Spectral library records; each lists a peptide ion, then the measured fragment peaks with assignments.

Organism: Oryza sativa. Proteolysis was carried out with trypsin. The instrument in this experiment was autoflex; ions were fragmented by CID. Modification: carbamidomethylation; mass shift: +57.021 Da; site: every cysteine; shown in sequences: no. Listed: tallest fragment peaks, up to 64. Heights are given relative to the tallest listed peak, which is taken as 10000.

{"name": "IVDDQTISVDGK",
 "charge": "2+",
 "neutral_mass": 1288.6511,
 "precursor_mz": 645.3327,
 "mz_values": [272.185, 319.169, 328.193, 358.185, 390.199, 425.130, 443.212, 460.167, 460.245, 478.249, 503.371, 505.229, 505.265, 507.232, 516.257, 530.744, 555.244, 571.269, 573.256, 589.280, 618.342, 627.268, 629.241, 636.256, 636.326, 637.242, 642.268, 654.307, 672.323, 673.329, 689.343, 701.313, 701.387, 702.887, 719.318, 719.360, 719.391, 740.339, 746.622, 757.419, 767.375, 767.427, 785.418, 809.393, 847.454, 848.474, 962.474, 963.503, 1006.477, 1059.496, 1061.460, 1077.433, 1077.509, 1077.558, 1077.606, 1176.542, 1176.581, 1271.638, 1272.568, 1289.659, 1289.736, 1291.499, 1291.579, 1291.637],
 "intensity_values": [728, 2057, 462, 459, 465, 531, 1047, 945, 668, 495, 534, 459, 4153, 462, 584, 495, 522, 754, 462, 632, 2433, 796, 680, 1309, 1521, 1038, 775, 1354, 558, 1151, 474, 760, 593, 489, 695, 1100, 3359, 766, 465, 629, 483, 471, 1109, 1178, 1804, 483, 948, 1216, 671, 695, 954, 695, 10000, 701, 969, 1556, 2502, 2910, 1714, 7324, 1837, 5557, 2969, 1515],
 "annotation": ["", "", "b3", "", "", "", "b4", "internal DDQT", "", "", "", "", "y5", "", "", "y10-NH3++", "", "b5", "", "", "y6", "", "", "", "precursor-H2O++", "", "", "b6-H2O", "b6", "", "", "", "y7-H2O", "", "", "", "y7", "", "", "", "", "", "b7", "", "y8", "", "y9", "", "", "y10-H2O", "", "", "y10", "", "", "", "y11", "", "", "precursor", "", "", "", ""]}
Assignment confidence: near certain

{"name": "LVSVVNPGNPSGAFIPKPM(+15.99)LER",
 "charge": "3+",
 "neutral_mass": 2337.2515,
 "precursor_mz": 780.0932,
 "mz_values": [213.161, 282.172, 282.184, 286.175, 286.183, 300.193, 371.265, 381.249, 381.267, 399.260, 399.274, 470.334, 480.318, 495.292, 498.328, 498.338, 594.351, 597.341, 612.372, 661.330, 787.415, 822.483, 841.419, 855.438, 880.487, 886.435, 886.482, 889.478, 913.503, 999.564, 1026.584, 1082.625, 1146.640, 1386.690, 1394.782, 1413.697, 1458.698, 1458.779, 1542.772, 1560.794, 1572.816, 1629.846, 1662.895, 1708.868, 1726.826, 1726.898, 1726.961, 1822.915, 1840.795, 1840.939, 1851.905, 1876.015, 1921.991, 1940.011, 1940.965, 1950.987, 2039.077, 2062.122, 2108.089, 2123.033, 2126.044, 2126.111, 2320.231, 2338.258],
 "intensity_values": [282, 251, 986, 255, 312, 731, 369, 1039, 404, 833, 299, 296, 348, 255, 576, 250, 329, 272, 648, 493, 327, 470, 452, 246, 240, 220, 1962, 241, 357, 429, 480, 218, 345, 448, 385, 783, 502, 2003, 743, 5615, 547, 931, 865, 341, 1176, 10000, 699, 705, 498, 5928, 395, 332, 318, 3572, 557, 457, 933, 241, 325, 244, 435, 3293, 684, 1133],
 "annotation": ["b2", "", "b3-H2O", "internal VSV", "", "b3", "a4", "b4-H2O", "", "b4", "", "a5", "b5-H2O", "", "b5", "", "", "", "b6", "y5", "", "y7-CH4SO", "", "y16-NH3++", "b9", "", "y7", "", "", "y8", "", "", "y9", "", "y13-CH4SO", "", "", "y13", "", "", "y14", "y15", "y16-CH4SO", "", "", "y16", "", "y17-H2O", "", "y17", "", "y18-CH4SO", "", "y18", "", "", "y19", "y20-CH4SO", "y20-H2O", "", "", "y20", "", "precursor"]}
Assignment confidence: near certain